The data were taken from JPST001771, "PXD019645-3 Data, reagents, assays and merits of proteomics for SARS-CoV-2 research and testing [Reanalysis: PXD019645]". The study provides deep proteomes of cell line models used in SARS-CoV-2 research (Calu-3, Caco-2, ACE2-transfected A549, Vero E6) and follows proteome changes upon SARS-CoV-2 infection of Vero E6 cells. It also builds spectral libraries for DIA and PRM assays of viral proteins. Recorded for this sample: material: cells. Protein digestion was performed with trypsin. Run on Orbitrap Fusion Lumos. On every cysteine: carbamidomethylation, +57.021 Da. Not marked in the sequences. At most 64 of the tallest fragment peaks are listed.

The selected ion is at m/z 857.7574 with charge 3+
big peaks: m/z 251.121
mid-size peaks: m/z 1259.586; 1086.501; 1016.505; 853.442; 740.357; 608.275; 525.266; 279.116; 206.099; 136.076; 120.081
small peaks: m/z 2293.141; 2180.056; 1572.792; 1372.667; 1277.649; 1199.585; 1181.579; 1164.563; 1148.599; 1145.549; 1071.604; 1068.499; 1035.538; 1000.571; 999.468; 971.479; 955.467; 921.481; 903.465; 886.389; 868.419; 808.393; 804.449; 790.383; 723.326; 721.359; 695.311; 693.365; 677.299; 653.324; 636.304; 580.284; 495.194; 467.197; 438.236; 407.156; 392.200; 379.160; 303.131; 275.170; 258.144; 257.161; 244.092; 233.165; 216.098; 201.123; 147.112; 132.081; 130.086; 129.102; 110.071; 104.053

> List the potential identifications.
MFLGDNAHLSIINEYLSQSYQK
Match probability: 99%

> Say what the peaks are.
* 251.121 = a2
* 740.357 = y6
* 279.116 = b2
* 853.442 = y7
* 1016.505 = y8
* 525.266 = y4
* 136.076 = immonium Y
* 1259.586 = y10
* 1086.501 = b10
* 120.081 = immonium F
* 1068.499 = b10-H2O
* 104.053 = immonium M
* 258.144 = y2-NH3
* 1181.579 = b11-H2O
* 438.236 = y3
* 653.324 = y5
* 1145.549 = y9
* 275.170 = y2
* 1199.585 = b11
* 244.092 = int. NE
* 1572.792 = y13
* 2293.141 = y20
* 407.156 = int. NEY
* 886.389 = b8
* 216.098 = int. SQ
* 257.161 = y2-H2O
* 636.304 = y5-NH3
* 392.200 = b3
* 999.468 = b9
* 110.071 = immonium H
* 147.112 = y1
* 201.123 = int. LS
* 129.102 = y1-H2O
* 2180.056 = y19
* 379.160 = int. QSY
* 303.131 = int. SQS
* 1372.667 = y11
* 971.479 = a9
* 723.326 = y6-NH3
* 130.086 = y1-NH3